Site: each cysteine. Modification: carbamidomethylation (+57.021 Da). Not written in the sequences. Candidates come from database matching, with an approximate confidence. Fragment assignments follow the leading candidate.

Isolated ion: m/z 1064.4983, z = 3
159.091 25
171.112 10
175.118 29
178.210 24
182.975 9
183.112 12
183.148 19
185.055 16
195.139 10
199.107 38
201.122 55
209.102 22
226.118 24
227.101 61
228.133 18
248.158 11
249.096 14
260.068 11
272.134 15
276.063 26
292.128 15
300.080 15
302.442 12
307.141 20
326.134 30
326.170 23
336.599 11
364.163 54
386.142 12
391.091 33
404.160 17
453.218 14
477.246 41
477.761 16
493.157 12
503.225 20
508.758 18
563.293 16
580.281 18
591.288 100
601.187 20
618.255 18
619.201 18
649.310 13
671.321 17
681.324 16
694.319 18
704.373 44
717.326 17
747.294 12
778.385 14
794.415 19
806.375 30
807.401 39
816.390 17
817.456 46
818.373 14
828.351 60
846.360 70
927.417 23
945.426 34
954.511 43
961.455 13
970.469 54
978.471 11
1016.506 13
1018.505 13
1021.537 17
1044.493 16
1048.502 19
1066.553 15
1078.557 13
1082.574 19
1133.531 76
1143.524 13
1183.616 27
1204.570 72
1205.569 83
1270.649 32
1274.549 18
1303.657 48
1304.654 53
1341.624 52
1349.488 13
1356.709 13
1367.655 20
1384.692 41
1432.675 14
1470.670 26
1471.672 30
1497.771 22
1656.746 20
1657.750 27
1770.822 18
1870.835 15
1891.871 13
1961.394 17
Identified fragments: 307.141: y2, 364.163: y3, 477.246: y4, 591.288: y5, 704.373: y6, 817.456: y7, 954.511: y8, 477.761: y8 2+, 1082.574: y9, 1183.616: y10, 1270.649: y11, 1384.692: y12, 1497.771: y13, 619.201: b5, 747.294: b6, 846.360: b7, 945.426: b8, 1044.493: b9, 1274.549: b11, 1367.655: y12-NH3, 326.134: b3-H2O, 601.187: b5-H2O, 828.351: b7-H2O, 927.417: b8-H2O, 201.122: a2, 1016.506: a9, 391.091: internal DCD, 404.160: internal CDK, 493.157: internal DDFD, 503.225: internal CDKV
Suggested sequence: EVDCDKVVVDDFDSALNSTQHLINLGCK
How sure: near certain, 99%
Monoisotopic mass: 3190.4911 Da
Share of listed intensity explained: 39%
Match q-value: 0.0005
Protein's organism: Flavobacterium johnsoniae
Order taken from the database: E1-D5, F12-A15, C27-K28

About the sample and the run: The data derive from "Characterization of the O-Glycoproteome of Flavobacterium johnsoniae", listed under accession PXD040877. Organism: Flavobacterium johnsoniae UW101. Recorded for this sample: strain: UW101; material: soluble fraction; extract: SDS-PAGE gel bands, trypsin digest. The digesting enzyme was trypsin. Instrument of acquisition: Orbitrap Fusion Lumos.